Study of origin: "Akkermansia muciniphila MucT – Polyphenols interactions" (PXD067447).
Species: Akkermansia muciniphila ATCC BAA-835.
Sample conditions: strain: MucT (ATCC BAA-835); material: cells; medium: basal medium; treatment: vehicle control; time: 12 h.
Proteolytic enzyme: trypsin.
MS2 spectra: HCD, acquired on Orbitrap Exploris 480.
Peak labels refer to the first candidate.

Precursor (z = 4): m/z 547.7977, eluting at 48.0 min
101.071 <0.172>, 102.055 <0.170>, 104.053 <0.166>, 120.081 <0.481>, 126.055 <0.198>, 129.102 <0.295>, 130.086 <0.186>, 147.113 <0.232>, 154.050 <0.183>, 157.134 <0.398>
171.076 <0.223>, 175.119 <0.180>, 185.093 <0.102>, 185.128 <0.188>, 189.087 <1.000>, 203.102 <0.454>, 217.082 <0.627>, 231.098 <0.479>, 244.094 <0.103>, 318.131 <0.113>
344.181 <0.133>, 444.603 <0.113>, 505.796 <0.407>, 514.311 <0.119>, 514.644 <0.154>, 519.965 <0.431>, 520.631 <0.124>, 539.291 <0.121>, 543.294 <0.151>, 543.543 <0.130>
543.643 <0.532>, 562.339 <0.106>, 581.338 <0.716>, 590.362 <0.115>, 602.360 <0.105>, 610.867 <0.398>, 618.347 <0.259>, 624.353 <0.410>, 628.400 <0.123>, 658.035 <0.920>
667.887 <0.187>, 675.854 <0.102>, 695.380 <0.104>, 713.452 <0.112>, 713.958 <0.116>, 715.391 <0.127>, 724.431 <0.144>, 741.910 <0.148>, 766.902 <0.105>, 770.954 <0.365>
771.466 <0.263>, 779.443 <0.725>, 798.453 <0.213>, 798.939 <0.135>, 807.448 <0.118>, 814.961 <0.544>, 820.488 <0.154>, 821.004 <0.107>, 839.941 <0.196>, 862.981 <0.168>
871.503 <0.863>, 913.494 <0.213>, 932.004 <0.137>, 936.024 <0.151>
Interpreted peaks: E immonium 102.06 | F immonium 120.08 | y1-H2O 129.10 | y1-NH3 130.09 | y1 147.11 | int. LA-CO 157.13 | int. LA 185.13 | a2 189.09 | int. ET-CO 203.10 | b2 217.08 | int. ET 231.10 | b3 318.13 | int. TEL 344.18 | y11+++ 444.60 | y13+++ 519.97 | prec-H2O++++ 543.29 | prec-NH3++++ 543.54 | y14+++ 543.64 | y15+++ 581.34 | y16+++ 624.35 | y17+++ 658.04 | b12-H2O++ 675.85 | y13++ 779.44 | y14++ 814.96 | y15++ 871.50 | y16++ 936.02
Top hit: SETELAPEERLLRAIFGEK
Chance of being right: 90%
Modified residues: none; Formula: C96H158N26O32; Theoretical neutral mass: 2187.1535 Da; Matched intensity: 62%; Backbone bonds with an ion: 7 of 18; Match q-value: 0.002; Neutral mass: 2187.162 Da